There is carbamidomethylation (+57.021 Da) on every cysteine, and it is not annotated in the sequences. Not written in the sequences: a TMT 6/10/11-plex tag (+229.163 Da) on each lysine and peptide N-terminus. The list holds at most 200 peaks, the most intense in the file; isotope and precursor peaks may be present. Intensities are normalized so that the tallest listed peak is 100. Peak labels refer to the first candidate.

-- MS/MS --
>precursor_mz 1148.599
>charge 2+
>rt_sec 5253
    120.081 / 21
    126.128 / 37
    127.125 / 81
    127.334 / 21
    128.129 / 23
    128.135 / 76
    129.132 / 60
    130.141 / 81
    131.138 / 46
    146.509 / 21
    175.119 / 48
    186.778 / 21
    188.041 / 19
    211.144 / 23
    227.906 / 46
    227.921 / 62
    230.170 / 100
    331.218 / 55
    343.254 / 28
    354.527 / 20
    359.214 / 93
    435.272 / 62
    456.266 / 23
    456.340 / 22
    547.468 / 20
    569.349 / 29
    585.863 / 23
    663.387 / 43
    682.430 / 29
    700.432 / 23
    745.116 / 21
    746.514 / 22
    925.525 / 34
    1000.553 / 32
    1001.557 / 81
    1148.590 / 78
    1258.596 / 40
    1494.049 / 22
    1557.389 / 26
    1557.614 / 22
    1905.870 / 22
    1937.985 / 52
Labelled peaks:
120.08,imm F
126.13,reporter
127.13,reporter
128.13,reporter
128.14,reporter
129.13,reporter
130.14,reporter
131.14,reporter
175.12,y1
211.14,int. PL
230.17,whole tag
331.22,a1
359.21,b1
435.27,y3
456.27,b2
569.35,b3
663.39,y5
682.43,b4
925.53,b6
1258.60,y10
1937.99,y16
Putative peptide: EPLLENLTSEYDLDLFR (confidence 99%)
Elemental formula: C101[13C]4H163N22[15N]O34
Calculated mass: 2295.1837 Da
Residues whose order the peaks leave open: E5-N6, T8-D12, L13-D14, L15-F16

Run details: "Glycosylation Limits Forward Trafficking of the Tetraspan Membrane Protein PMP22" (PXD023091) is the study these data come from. Biological source: Homo sapiens. Conditions of this sample: strain: HEK293; material: cell lysate; treatment: anti-myc co-immunoprecipitation (PMP22 bait); extract: anti-myc immunoprecipitate; method: TMT 6-plex, MudPIT LC-MS/MS. Digestion of the proteins employed trypsin. How were the ions fragmented? By HCD.